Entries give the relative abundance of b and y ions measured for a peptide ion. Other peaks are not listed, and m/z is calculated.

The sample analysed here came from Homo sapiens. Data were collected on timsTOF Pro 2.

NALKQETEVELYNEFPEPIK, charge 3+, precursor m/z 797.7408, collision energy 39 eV
```text
299.171: 2301 b3
342.687: 4709 b6++
357.250: 7300 y3
427.266: 2249 b4
457.733: 4683 b8++
486.292: 3467 y4
487.253: 1058 y8++
507.267: 2856 b9++
555.325: 1614 b5
568.785: 2593 y9++
571.788: 10000 b10++
583.345: 7617 y5
625.327: 3174 y10++
628.330: 3677 b11++
684.367: 3545 b6
709.862: 2434 b12++
730.413: 5024 y6
785.415: 1825 b7
831.404: 2169 b14++
859.456: 8306 y7
904.939: 1879 b15++
914.458: 5688 b8
973.499: 4497 y8
1013.526: 5000 b9
1047.026: 1879 y17++
1103.568: 1772 y18++
1123.055: 1984 b19++
1136.562: 5264 y9
1142.569: 4260 b10
1249.646: 1508 y10
1255.653: 1005 b11
1378.689: 741 y11
1532.759: 1217 b13
```

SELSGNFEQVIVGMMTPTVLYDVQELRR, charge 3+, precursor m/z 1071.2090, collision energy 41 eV
```text
474.219: 9043 b5
588.262: 3652 b6
596.328: 6782 y9++
735.331: 7129 b7
744.912: 6782 y12++
795.436: 3652 y13++
860.956: 8433 y14++
864.373: 3652 b8
926.476: 8262 y15++
954.987: 10000 y16++
992.432: 3303 b9
1004.521: 5220 y17++
1061.063: 6870 y18++
1091.500: 870 b10
1110.598: 5044 y19++
1174.627: 6348 y20++
1204.584: 2869 b11
1239.148: 8433 y21++
1303.653: 6782 b12
1312.682: 5654 y22++
1369.704: 6523 y23++
1398.215: 4434 y24++
1441.731: 7217 y25++
1491.715: 4956 b14
```

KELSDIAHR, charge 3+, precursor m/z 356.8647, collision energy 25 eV
```text
258.145: 847 b2
312.178: 748 y2
349.683: 1638 y6++
371.229: 1116 b3
383.215: 10000 y3
406.225: 748 y7++
458.261: 1455 b4
496.299: 1653 y4
573.288: 6514 b5
611.326: 3179 y5
686.372: 1823 b6
698.358: 2825 y6
811.442: 1243 y7
```

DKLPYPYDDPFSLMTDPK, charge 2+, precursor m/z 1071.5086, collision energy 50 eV
```text
244.166: 5811 y2
357.213: 3784 b3
359.193: 5811 y3
454.266: 10000 b4
460.240: 5610 y4
591.281: 6284 y5
617.329: 3853 b5
704.365: 4866 y6
877.445: 5610 b7
992.472: 1959 b8
1035.518: 8853 y9
1107.499: 6958 b9
1150.545: 6147 y10
```

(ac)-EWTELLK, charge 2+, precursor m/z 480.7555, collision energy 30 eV
```text
260.197: 3396 y2
358.140: 6753 b2
373.281: 4851 y3
459.187: 4402 b3
502.324: 2612 y4
588.230: 10000 b4
603.371: 2015 y5
701.314: 8359 b5
814.398: 2239 b6
```

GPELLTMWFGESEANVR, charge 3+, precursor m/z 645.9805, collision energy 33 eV
```text
284.124: 4241 b3
388.230: 4189 y3
397.208: 4556 b4
459.267: 4868 y4
504.741: 2303 y9++
510.292: 7539 b5
588.310: 7485 y5
597.781: 6699 y10++
611.340: 2932 b6
675.342: 6177 y6
742.380: 1780 b7
804.385: 6543 y7
861.406: 10000 y8
928.460: 4084 b8
1008.474: 7485 y9
1075.528: 5391 b9
1194.554: 1519 y10
1261.592: 2042 b11
```

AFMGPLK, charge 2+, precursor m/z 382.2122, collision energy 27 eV
```text
260.197: 3762 y2
350.153: 3486 b3
357.250: 2600 y3
414.271: 734 y4
545.312: 10000 y5
692.380: 4434 y6
```